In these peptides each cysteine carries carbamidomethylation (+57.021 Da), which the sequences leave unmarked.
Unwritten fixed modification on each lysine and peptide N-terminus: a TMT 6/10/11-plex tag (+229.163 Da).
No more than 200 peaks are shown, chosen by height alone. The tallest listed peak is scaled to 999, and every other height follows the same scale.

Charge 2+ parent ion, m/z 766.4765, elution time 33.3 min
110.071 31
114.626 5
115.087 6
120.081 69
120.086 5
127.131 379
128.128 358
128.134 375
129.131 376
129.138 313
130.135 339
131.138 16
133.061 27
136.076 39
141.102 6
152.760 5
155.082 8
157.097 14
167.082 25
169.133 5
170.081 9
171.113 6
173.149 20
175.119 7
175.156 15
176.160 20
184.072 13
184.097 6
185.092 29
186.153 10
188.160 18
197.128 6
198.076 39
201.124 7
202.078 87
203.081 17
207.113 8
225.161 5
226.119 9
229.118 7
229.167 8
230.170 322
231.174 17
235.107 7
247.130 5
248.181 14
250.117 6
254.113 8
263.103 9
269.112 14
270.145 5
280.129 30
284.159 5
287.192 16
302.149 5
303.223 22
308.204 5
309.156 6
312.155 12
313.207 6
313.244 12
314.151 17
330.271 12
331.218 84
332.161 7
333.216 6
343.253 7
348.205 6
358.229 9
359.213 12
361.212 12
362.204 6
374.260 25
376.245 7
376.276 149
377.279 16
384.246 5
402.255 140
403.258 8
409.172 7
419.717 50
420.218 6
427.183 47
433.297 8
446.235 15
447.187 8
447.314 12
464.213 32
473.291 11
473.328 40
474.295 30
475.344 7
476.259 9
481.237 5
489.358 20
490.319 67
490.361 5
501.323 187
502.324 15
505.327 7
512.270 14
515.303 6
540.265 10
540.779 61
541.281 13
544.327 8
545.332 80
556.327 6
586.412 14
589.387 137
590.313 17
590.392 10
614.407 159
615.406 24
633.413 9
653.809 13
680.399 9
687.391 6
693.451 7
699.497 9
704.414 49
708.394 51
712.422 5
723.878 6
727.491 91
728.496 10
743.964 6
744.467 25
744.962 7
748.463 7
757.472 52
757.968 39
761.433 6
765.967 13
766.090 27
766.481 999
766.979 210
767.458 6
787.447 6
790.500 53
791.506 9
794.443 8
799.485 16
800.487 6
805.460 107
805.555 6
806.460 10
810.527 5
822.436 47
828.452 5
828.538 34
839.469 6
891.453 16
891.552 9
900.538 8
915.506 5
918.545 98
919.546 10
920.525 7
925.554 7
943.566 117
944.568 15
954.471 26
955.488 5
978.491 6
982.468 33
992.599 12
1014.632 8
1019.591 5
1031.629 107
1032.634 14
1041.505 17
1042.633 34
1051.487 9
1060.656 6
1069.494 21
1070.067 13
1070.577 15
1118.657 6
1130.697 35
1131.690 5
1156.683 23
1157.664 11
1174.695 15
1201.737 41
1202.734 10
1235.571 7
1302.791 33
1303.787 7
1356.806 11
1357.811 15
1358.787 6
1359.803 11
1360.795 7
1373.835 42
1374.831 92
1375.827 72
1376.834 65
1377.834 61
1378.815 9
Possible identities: {"TAVLLTDVNK": "very strong, 99%"}
Mods: only the fixed ones
Intensity explained: 71%
Cleavages seen: 9 of 9
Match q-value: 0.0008
Measured neutral mass: 1530.938 Da
Residues whose order the peaks leave open: none
Annotation: 766.481 (p^2+); 127.131 (tag reporter); 129.131 (tag reporter); 128.134 (tag reporter); 128.128 (tag reporter); 130.135 (tag reporter); 230.170 (intact tag); 129.138 (tag reporter); 766.979 (p^2+ M+1); 501.323 (b3); 614.407 (b4); 376.276 (y1); 402.255 (b2); 589.387 (y3); 943.566 (b7); 805.460 (y5); 1031.629 (y7); 918.545 (y6); 727.491 (b5); 331.218 (b1); 490.319 (y2); 757.472 (p-H2O^2+); 704.414 (y4); 1201.737 (y9); 473.328 (a3); 757.968 (p-H2O^2+ M+1); 1130.697 (y8); 828.538 (b6); 1042.633 (b8); 374.260 (a2); 615.406 (b4 M+1); 1156.683 (b9); 303.223 (a1); 231.174 (intact tag M+1); 131.138 (tag reporter); 377.279 (y1 M+1); 944.568 (b7 M+1); 502.324 (b3 M+1); 1032.634 (y7 M+1); 586.412 (a4); 473.291 (y2-NH3); 590.392 (y3 M+1); 1202.734 (y9 M+1); 728.496 (b5 M+1); 919.546 (y6 M+1); 806.460 (y5 M+1); 699.497 (a5); 1014.632 (a8); 900.538 (y6-H2O); 403.258 (b2 M+1); 925.554 (b7-H2O); 687.391 (y4-NH3); 787.447 (y5-H2O); 171.113 (AV internal); 384.246 (b2-H2O); 810.527 (b6-H2O)

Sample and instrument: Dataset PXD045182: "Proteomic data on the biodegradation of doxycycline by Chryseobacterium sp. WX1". The sample comes from Chryseobacterium sp. P567. Conditions of this sample: strain: WX1; material: cells; time: 24 h; medium: doxycycline degradation medium. The digest was prepared with trypsin. Instrument: Orbitrap Exploris 480; fragmentation: HCD.